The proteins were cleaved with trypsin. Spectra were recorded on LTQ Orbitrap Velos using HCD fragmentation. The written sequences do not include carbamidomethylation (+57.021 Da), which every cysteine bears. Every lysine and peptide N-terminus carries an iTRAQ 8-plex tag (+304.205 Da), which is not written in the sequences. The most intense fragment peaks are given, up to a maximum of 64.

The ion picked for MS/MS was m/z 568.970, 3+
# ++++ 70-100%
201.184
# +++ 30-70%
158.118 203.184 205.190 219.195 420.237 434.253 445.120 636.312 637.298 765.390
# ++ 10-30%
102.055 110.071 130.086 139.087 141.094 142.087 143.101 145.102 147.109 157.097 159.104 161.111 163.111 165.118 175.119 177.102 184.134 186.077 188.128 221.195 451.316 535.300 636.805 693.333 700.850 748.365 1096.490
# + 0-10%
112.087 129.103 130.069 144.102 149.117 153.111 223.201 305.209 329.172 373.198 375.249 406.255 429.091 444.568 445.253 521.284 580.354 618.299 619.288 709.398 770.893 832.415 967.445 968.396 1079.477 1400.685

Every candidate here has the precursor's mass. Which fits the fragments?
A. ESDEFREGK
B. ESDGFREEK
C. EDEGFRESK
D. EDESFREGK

Candidate B: ESDGFREEK. Matched b and y ions by option: 5 for A, 8 for B, 3 for C and 3 for D.

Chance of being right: 99%
Explained peaks: {"immonium E": 102.055, "immonium R-NH3": 112.087, "tag ion": 305.209, "a(1)": 406.255, "b(1)": 434.253, "y(1)": 451.316, "b(2)": 521.284, "y(6)^2": 535.300, "y(2)": 580.354, "b(3)-H2O": 618.299, "b(8)-NH3^2": 619.288, "b(3)": 636.312, "b(4)": 693.333, "y(3)": 709.398}